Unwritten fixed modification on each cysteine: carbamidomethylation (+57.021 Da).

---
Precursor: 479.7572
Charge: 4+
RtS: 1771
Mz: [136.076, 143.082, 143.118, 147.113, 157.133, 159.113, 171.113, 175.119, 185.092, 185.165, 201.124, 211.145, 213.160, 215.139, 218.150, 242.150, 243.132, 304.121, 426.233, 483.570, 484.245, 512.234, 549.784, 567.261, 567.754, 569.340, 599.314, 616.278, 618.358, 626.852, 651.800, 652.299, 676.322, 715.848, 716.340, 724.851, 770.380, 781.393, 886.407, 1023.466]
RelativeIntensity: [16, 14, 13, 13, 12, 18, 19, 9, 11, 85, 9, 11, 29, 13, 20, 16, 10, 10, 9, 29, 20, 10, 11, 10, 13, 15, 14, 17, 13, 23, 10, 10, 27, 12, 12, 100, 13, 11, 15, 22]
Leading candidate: IVAALPSIQHCLEHEAK
Match confidence: 0.99
Chemical formula: C84H138N24O25S; Error: +0.6 ppm; Explained intensity: 72%; Bond coverage: 8 of 16; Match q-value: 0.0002; Precursor neutral mass: 1915.000 Da
Annotated peaks:
mz,ion
143.082,int(AA)
143.118,int(VA-CO)
147.113,y1+
171.113,int(VA)
185.092,int(PS)
185.165,a2+
201.124,y2-NH3+
211.145,int(LP)
213.160,b2+
215.139,int(LE-CO)
218.150,y2+
242.150,int(IQ)
243.132,int(LE)
426.233,int(PSIQ)
483.570,y12+++
512.234,y8++
567.261,y9-H2O++
567.754,y9-NH3++
676.322,y11++
715.848,y12-H2O++
716.340,y12-NH3++
724.851,y12++
781.393,y13++
886.407,y7+
1023.466,y8+

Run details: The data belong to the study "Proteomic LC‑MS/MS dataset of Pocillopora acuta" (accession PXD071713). The specimen is from Pocillopora acuta. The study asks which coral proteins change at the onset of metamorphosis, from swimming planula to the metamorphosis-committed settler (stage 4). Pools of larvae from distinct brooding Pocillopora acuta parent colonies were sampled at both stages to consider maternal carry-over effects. Experimental condition: material: whole larvae (pool of 10); time: planula larva. Proteolysis: trypsin. Setup: Q Exactive HF, HCD.